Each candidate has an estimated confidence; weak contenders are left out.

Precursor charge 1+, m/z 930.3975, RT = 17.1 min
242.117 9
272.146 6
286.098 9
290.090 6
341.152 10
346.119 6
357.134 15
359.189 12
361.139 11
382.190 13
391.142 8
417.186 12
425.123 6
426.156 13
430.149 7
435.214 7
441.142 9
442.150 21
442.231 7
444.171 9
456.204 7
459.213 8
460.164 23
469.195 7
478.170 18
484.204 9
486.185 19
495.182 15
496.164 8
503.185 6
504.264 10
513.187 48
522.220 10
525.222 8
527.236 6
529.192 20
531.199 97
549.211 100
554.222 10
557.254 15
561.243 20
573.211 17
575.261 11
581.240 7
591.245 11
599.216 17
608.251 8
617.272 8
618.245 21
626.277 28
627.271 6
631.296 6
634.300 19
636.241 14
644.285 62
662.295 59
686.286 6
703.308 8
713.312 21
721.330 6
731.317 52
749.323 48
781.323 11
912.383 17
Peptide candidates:
- SSDTSALSY (prob. 99%)
PTMs: none; Chemical formula: C38H59N9O18; Monoisotopic mass: 929.3978 Da; Precursor error: -8.1 ppm; Explained intensity: 49%; Backbone bonds with an ion: 6 of 8; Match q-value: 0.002; Source protein: C-Jun-amino-terminal kinase-interacting protein 1 (MAPK8IP1, Q9UQF2); Taxon: Homo sapiens
Identified fragments:
m/z 290.090: b3
m/z 359.189: internal SALS
m/z 382.190: y3
m/z 391.142: b4
m/z 435.214: y4-H2O
m/z 460.164: b5-H2O
m/z 478.170: b5
m/z 531.199: b6-H2O
m/z 549.211: b6
m/z 634.300: a7
m/z 644.285: b7-H2O
m/z 662.295: b7
m/z 721.330: a8
m/z 731.317: b8-H2O
m/z 749.323: b8
m/z 912.383: parent-H2O

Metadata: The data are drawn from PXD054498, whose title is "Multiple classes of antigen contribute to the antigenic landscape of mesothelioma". Sample organism: Homo sapiens. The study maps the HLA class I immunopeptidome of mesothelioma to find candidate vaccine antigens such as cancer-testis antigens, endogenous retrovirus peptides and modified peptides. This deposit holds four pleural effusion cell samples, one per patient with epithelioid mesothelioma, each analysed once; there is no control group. Digestion protocol: none (no protease). What were the spectra measured on? Bruker Daltonics timsTOF series.